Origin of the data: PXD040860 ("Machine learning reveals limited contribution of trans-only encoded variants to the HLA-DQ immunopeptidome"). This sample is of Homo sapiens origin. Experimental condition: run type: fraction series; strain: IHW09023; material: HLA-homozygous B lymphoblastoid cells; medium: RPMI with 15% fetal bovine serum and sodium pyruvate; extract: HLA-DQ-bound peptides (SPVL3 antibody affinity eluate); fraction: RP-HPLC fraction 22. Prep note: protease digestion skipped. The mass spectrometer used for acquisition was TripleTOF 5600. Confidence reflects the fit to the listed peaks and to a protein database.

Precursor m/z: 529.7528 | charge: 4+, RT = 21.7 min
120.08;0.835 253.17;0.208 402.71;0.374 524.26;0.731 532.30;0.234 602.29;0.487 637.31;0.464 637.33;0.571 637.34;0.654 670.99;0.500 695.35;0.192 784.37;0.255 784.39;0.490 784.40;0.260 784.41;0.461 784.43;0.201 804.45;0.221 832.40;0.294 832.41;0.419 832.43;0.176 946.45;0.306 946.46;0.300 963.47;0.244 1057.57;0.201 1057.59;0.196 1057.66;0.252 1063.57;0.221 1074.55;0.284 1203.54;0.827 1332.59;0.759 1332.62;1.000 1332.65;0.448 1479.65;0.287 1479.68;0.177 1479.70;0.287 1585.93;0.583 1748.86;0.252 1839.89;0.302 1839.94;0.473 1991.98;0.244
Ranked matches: {"LDRYFHNQEEFLRFDS": 0.99}
Formula: C96H134N26O29
Theoretical neutral mass: 2114.9810 Da
Share of listed intensity explained: 42%
Cleavages seen: 10 of 15
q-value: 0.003
Protein: HLA class II histocompatibility antigen, DR beta 3 chain (HLA-DRB3, P79483)
Protein positions: 56-71
Protein's organism: Homo sapiens
Measured neutral mass: 2114.982 Da
Order taken from the database: L1-F5, F14-D15
Assignments:
| m/z | ion |
|---|---|
| 120.08 | imm. F |
| 1203.54 | b9 |
| 1332.59 | b10 |
| 524.26 | y4 |
| 637.33 | y5 |
| 670.99 | b15+++ |
| 602.29 | b9++ |
| 832.41 | b6 |
| 946.45 | b7 |
| 1074.55 | b8 |
| 784.40 | y6 |
| 1748.86 | b13 |
| 695.35 | b5 |
| 1479.68 | b11 |